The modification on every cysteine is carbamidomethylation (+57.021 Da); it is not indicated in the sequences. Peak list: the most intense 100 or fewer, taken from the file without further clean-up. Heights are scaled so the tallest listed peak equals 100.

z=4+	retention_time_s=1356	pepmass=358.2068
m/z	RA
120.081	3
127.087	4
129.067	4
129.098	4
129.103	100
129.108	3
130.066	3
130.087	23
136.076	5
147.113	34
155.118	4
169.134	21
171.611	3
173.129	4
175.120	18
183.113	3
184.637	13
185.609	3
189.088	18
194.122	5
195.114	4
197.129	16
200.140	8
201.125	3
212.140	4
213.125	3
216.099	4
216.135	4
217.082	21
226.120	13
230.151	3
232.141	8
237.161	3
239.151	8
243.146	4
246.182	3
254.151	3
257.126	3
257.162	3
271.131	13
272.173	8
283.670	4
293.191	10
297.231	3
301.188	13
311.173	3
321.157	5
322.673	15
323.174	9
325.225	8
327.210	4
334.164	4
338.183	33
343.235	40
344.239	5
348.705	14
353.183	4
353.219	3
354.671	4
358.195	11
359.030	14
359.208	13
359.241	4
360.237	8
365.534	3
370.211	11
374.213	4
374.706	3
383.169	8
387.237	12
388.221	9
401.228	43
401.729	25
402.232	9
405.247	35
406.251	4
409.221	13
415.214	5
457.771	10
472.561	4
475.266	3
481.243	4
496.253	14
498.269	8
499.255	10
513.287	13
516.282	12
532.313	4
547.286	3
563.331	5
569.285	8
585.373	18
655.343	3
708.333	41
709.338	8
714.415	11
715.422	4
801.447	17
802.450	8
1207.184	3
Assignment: KTASQLSENKPVK, secure, 99%
Calculated mass: 1428.7936 Da
Explained intensity: 45%
Bonds covered: 10 of 12
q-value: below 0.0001
Protein: NK-tumor recognition protein (NKTR, P30414)
Neutral mass: 1428.798 Da
Order not shown by the fragments: K1-T2, N9-K10
Annotated peaks: 129.103 is y1-H2O+, 130.087 is y1-NH3+, 147.113 is y1+, 185.609 is b4-H2O++, 212.140 is b2-H2O+, 213.125 is b2-NH3+, 230.151 is b2+, 246.182 is y2+, 293.191 is y5++, 301.188 is b3+, 325.225 is y3-H2O+, 343.235 is y3+, 344.239 is y3+ M+1, 348.705 is y6-H2O++, 370.211 is b4-H2O+, 388.221 is b4+, 401.228 is y7++, 401.729 is y7++ M+1, 402.232 is y7++ M+2, 457.771 is y8++, 498.269 is b5-H2O+, 499.255 is b5-NH3+, 513.287 is y9-NH3++, 516.282 is b5+, 585.373 is y5+, 714.415 is y6+, 715.422 is y6+ M+1, 801.447 is y7+, 802.450 is y7+ M+1

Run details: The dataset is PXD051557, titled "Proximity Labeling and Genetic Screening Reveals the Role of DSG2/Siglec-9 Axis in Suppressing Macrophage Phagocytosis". Origin (species): Homo sapiens. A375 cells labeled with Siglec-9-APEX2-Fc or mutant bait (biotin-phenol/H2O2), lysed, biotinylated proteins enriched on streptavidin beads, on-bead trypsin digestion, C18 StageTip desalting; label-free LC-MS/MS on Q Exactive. The sample: strain: A375 melanoma cell line; material: cells; extract: streptavidin enrichment of biotinylated proteins. Protein cleavage by trypsin. Run on Q Exactive, fragmented with HCD.